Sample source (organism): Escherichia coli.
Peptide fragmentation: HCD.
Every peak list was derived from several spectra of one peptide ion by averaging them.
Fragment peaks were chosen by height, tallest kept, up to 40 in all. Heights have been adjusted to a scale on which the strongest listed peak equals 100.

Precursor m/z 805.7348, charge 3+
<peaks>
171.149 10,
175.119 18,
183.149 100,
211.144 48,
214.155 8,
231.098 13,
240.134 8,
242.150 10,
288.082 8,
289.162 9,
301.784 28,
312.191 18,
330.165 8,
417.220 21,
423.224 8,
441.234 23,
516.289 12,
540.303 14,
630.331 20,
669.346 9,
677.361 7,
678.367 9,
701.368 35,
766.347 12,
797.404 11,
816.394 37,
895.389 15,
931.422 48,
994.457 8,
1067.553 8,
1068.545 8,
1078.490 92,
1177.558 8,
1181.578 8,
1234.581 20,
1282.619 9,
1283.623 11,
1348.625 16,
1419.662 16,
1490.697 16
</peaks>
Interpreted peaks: 175.119 y1 +R, 289.162 y2 +N, 417.220 y3 +Q, 516.289 y4 +V, 630.331 y5 +N, 701.368 y6 +A, 816.394 y7 +D, 931.422 y8 +D, 1078.490 y9 +F, 1177.558 y10 +V, 1234.581 y11 +G, 1348.625 y12 +N, 1419.662 y13 +A, 1490.697 y14 +A, 211.144 b2 +PL, 312.191 b3 +T, 441.234 b4 +E, 540.303 b5 +V, 669.346 b6 +E, 797.404 b7 +Q, 423.224 b4-18, 183.149 a2, 231.098 internal-TE, 330.165 internal-TEV
Best hit: PLTEVEQKAANGVFDDANVQNR 0.99
Theoretical neutral mass: 2414.1826 Da
Protein's organism: Escherichia coli
Order taken from the database: P1-L2